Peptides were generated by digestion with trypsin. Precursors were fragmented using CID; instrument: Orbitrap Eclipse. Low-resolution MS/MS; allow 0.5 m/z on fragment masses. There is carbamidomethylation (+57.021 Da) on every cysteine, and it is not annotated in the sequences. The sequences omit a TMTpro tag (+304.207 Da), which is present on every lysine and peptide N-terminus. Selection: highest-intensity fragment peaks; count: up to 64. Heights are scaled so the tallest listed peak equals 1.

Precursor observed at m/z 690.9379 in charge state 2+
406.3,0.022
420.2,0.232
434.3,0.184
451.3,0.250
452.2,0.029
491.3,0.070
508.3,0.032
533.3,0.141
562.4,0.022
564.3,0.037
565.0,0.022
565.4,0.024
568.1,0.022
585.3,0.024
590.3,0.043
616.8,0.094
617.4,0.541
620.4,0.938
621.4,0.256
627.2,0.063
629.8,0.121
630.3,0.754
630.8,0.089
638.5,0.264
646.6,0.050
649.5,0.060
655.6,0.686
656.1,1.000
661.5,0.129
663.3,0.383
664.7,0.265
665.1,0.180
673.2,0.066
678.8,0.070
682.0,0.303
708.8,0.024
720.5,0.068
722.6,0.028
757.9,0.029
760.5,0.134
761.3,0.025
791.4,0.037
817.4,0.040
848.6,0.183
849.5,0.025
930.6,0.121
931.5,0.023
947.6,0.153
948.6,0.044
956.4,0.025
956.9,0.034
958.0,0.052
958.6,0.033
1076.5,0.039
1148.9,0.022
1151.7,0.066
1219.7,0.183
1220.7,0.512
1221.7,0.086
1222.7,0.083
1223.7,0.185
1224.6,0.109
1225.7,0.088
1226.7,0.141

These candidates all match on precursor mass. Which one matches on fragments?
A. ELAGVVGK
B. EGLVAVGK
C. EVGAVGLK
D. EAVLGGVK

Answer: C
Series b and y, matched ions: 5 for A, 7 for B, 14 for C and 5 for D.

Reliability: secure
Peaks accounted for: 406.3 [a1] | 434.3 [b1] | 451.3 [y1] | 452.2 [y1 iso1] | 533.3 [b2] | 562.4 [a3] | 564.3 [y2] | 590.3 [b3] | 621.4 [y3] | 661.5 [b4] | 682.0 [prec-H2O++] | 720.5 [y4] | 760.5 [b5] | 761.3 [b5 iso1] | 791.4 [y5] | 817.4 [b6] | 848.6 [y6] | 849.5 [y6 iso1] | 930.6 [b7] | 931.5 [b7 iso1] | 947.6 [y7] | 948.6 [y7 iso1]